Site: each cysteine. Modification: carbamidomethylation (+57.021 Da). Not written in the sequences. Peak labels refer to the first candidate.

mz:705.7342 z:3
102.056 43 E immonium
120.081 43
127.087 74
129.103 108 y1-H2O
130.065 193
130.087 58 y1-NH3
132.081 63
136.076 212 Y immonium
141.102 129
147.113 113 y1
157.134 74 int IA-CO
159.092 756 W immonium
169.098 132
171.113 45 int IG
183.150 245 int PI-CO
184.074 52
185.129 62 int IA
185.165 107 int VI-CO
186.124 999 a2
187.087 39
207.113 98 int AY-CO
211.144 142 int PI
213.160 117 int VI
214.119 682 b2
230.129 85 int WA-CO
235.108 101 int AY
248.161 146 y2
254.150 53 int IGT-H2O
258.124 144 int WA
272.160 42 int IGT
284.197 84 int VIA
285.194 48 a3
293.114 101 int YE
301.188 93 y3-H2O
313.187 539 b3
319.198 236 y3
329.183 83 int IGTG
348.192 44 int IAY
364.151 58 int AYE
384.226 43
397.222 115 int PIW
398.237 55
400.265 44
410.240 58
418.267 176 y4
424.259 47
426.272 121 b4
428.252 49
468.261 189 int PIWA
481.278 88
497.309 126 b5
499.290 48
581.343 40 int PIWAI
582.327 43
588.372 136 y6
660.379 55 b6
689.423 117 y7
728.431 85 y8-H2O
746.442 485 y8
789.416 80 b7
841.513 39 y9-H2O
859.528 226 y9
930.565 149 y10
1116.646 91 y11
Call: NVVIAYEPIWAIGTGLVATK
Certainty: 0.99
Other candidates: n/a
Molecular formula: C100H159N23O27
Calculated mass: 2114.1776 Da
Backbone bonds with an ion: 16 of 19
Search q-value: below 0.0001
Protein's organism: Neurospora crassa
Neutral mass: 2114.181 Da
Order taken from the database: N1-V2, P8-I9, G15-L16

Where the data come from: Sample from Neurospora crassa. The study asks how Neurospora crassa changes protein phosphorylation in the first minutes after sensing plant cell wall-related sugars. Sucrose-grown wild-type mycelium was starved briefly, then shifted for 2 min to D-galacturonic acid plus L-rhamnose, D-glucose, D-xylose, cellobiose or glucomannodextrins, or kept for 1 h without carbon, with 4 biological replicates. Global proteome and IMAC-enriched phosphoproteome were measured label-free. Experimental condition: strain: FGSC 2489; genotype: wild type; medium: Vogel's salts, pre-grown on 2% sucrose; treatment: D-galacturonic acid + L-rhamnose; dose: 1 mM each; time: 2 minute. Enzyme: trypsin. The spectra were recorded on Q Exactive.